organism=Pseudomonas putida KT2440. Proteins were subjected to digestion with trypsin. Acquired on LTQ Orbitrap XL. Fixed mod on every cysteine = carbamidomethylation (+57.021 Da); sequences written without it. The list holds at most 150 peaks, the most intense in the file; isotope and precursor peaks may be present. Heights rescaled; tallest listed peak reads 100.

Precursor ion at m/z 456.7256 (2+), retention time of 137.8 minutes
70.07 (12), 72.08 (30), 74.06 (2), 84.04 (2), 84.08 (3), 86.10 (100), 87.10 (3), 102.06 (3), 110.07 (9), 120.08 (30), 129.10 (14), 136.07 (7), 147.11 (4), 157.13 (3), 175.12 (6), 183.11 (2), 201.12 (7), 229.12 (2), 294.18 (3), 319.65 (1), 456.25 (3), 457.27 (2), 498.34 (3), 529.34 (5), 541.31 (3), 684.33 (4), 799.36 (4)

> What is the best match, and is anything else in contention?
  LDFQDFK, 95%

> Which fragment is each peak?
y1+ 147.11, y2+ 294.18, y5+ 684.33, y6+ 799.36, b2+ 229.12, y1-H2O+ 129.10, a2+ 201.12, immonium Q-NH3 84.04, immonium K-NH3 84.08, immonium L/I 86.10, immonium F 120.08, immonium L/I 13C 87.10